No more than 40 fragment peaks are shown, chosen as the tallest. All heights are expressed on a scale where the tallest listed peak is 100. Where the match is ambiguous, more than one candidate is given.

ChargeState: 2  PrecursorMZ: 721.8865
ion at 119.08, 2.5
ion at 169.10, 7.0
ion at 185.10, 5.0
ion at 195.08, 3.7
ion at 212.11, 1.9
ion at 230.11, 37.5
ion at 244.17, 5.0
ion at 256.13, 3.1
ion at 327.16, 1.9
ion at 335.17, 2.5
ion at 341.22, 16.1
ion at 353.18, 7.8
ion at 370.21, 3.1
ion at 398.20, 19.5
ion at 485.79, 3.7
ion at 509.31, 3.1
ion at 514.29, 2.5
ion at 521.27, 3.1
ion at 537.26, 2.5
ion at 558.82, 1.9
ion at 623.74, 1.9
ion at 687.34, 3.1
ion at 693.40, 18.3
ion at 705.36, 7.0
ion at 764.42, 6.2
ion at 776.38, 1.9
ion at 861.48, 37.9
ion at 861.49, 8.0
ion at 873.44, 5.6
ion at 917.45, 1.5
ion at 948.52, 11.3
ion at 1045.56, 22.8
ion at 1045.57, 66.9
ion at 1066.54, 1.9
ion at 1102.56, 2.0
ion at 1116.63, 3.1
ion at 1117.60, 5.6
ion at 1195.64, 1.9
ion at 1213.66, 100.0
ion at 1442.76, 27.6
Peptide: TQPAPSPAPSPAPPK
Conf.: 99%
Modified residues: none
Mass error: +1.3 ppm
Bonds covered: 10 of 14
Measured neutral mass: 1441.758 Da
Peak identities: {"169.10": "int PA", "212.11": "b2-H2O", "230.11": "b2", "244.17": "y2", "327.16": "b3", "341.22": "y3", "353.18": "int PAPS", "370.21": "a4", "398.20": "b4", "509.31": "y5", "514.29": "y11-H2O 2+", "693.40": "y7", "764.42": "y8", "861.48": "y9", "948.52": "y10", "1045.57": "y11", "1102.56": "b12", "1195.64": "y13-H2O", "1213.66": "y13", "1442.76": "p"}

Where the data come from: Taxonomy: Dicentrarchus labrax. Digestion protease: trypsin. The experiment used TripleTOF 5600 as its mass spectrometer.